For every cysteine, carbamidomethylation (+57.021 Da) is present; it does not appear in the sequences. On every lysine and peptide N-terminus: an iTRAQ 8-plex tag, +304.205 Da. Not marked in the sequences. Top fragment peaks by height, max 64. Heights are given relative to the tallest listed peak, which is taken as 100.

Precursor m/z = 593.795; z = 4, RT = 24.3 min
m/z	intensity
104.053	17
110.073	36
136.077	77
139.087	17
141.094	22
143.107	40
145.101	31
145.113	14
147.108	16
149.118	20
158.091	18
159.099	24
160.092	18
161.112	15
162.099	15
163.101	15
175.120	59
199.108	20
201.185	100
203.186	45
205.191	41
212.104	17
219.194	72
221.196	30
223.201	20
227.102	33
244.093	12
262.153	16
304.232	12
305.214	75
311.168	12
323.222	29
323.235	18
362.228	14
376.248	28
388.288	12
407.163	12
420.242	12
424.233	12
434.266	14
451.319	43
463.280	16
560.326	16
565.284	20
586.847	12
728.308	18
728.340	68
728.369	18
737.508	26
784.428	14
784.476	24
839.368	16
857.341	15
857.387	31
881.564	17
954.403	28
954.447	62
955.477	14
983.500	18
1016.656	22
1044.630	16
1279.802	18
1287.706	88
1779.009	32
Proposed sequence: KSGYQDMPEYENFR, 90%
Share of listed intensity explained: 34%
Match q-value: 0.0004
Neutral mass: 2371.151 Da
Order taken from the database: S2-G3, E11-F13
Identified fragments: b6 (1287.706), immonium Y (136.077), intact tag (305.214), y5 (728.340), y7 (954.447), y1 (175.120), y6 (857.387), b1 (737.508), y4 (565.284), y1-NH3 (158.091), b3 (881.564), immonium M (104.053), y6-H2O (839.368), b4 (1044.630), b5^2+ (586.847)

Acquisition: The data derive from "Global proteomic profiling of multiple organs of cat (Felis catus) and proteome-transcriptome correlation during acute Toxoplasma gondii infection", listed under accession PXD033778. Sample origin: Felis catus. Conditions of this sample: time: 7 days post-infection. Cleavage enzyme: trypsin. The experiment used TripleTOF 5600 as its mass spectrometer.